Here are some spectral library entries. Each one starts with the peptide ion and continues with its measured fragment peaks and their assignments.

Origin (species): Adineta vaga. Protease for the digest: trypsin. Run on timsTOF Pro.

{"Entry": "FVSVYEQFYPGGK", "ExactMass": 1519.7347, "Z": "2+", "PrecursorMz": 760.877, "productMz": [219.151, 262.147, 265.119, 286.137, 293.115, 316.164, 334.176, 358.195, 358.211, 379.200, 406.172, 412.291, 415.238, 433.251, 445.720, 475.280, 489.209, 497.322, 507.256, 515.243, 521.271, 528.249, 535.312, 561.252, 563.265, 568.246, 583.246, 590.289, 596.311, 596.858, 605.266, 633.283, 634.292, 647.325, 649.338, 668.339, 674.319, 687.854, 697.358, 703.308, 704.253, 706.447, 729.342, 731.357, 733.444, 751.380, 751.933, 758.816, 762.738, 779.382, 817.944, 825.427, 845.394, 862.930, 917.510, 918.412, 925.442, 932.521, 934.439, 1088.500, 1163.538, 1187.577, 1227.577, 1274.604], "rel": [28, 29, 35, 15, 39, 25, 35, 15, 100, 19, 16, 14, 31, 32, 20, 21, 14, 14, 16, 19, 61, 27, 16, 15, 14, 16, 21, 21, 14, 17, 16, 14, 19, 20, 18, 21, 15, 25, 14, 16, 18, 25, 16, 14, 21, 18, 15, 15, 14, 20, 15, 18, 15, 16, 20, 20, 57, 19, 14, 61, 18, 29, 15, 50], "ann": ["a2", "", "", "", "", "b3-H2O", "b3", "", "y4", "", "", "", "b4-H2O", "b4", "", "", "", "", "", "", "y5", "", "", "", "", "", "", "", "b5", "", "", "", "", "", "", "y6", "", "", "", "", "", "", "", "", "", "", "", "", "", "y7-NH3", "", "", "", "", "", "", "y8", "", "", "y9", "b9", "y10", "", "y11"]}
Confidence in the match: 99%

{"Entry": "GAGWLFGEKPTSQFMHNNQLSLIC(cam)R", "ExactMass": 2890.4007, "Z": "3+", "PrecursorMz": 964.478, "productMz": [326.162, 380.703, 457.252, 485.259, 519.238, 551.266, 561.313, 604.317, 604.330, 627.817, 632.327, 633.316, 689.338, 690.366, 693.844, 713.384, 715.866, 739.871, 767.375, 796.044, 803.732, 818.383, 820.415, 841.757, 887.925, 890.510, 897.131, 902.777, 914.497, 921.796, 930.887, 952.792, 958.464, 958.795, 959.162, 959.233, 966.677, 967.116, 968.162, 973.473, 974.989, 1001.805, 1001.969, 1002.453, 1024.480, 1038.019, 1042.474, 1115.570, 1119.567, 1122.530, 1130.551, 1149.589, 1166.556, 1204.075, 1204.597, 1213.621, 1231.589, 1233.645, 1255.627, 1260.628, 1261.633, 1262.608, 1373.698, 1456.696], "rel": [31, 28, 31, 33, 36, 21, 33, 30, 42, 63, 33, 31, 37, 24, 28, 21, 24, 25, 28, 24, 42, 35, 31, 22, 58, 22, 28, 24, 27, 35, 22, 83, 39, 83, 24, 58, 26, 29, 28, 56, 21, 34, 30, 43, 28, 55, 22, 27, 24, 31, 75, 22, 31, 55, 100, 25, 21, 24, 24, 79, 79, 27, 37, 24], "ann": ["", "", "a5", "b5", "", "", "y4", "", "", "y10 2+", "b6", "", "b7", "", "", "", "", "", "", "", "", "b8", "", "", "b16 2+", "", "", "y22 3+", "", "", "", "", "p-H2O 3+", "p-NH3 3+", "", "", "", "", "", "y16 2+", "", "", "b18 2+", "", "", "", "", "", "", "b20 2+", "y19 2+", "", "", "y20 2+", "", "b12-H2O", "b12", "", "", "y21 2+", "", "", "", ""]}
Confidence in the match: 99%

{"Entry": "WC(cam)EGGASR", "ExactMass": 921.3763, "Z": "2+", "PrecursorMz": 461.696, "productMz": [197.086, 211.090, 239.079, 243.070, 247.085, 262.084, 285.053, 298.128, 302.097, 307.105, 313.063, 319.126, 330.086, 337.108, 359.184, 361.165, 368.656, 371.131, 384.151, 388.650, 390.210, 407.244, 407.673, 408.683, 414.110, 418.141, 428.176, 429.220, 430.204, 438.237, 439.680, 444.664, 446.176, 447.232, 448.337, 452.689, 452.709, 453.188, 453.682, 456.584, 494.177, 500.135, 541.232, 557.270, 558.263, 559.247, 560.269, 576.274, 586.257, 590.192, 606.254, 645.297, 645.395, 659.154, 671.294, 701.267, 718.288, 719.275, 720.318, 736.304, 759.275, 775.441, 791.304, 793.314], "rel": [2, 2, 3, 3, 2, 4, 2, 2, 3, 2, 2, 3, 2, 2, 2, 2, 5, 2, 3, 2, 9, 2, 3, 4, 5, 2, 3, 4, 4, 2, 2, 7, 2, 41, 2, 2, 2, 7, 5, 3, 2, 2, 2, 2, 18, 3, 2, 86, 3, 2, 2, 3, 4, 2, 2, 3, 3, 12, 2, 100, 3, 3, 8, 3], "ann": ["", "", "", "", "", "", "", "", "", "", "", "a2", "", "", "", "", "y7 2+", "", "", "", "y4", "", "", "", "", "", "", "y5-H2O", "y5-NH3", "", "", "", "", "y5", "", "p-H2O 2+", "", "", "", "", "", "", "", "", "y6-H2O", "y6-NH3", "", "y6", "", "", "", "", "", "", "", "", "y7-H2O", "y7-NH3", "", "y7", "", "", "", ""]}
Confidence in the match: 99%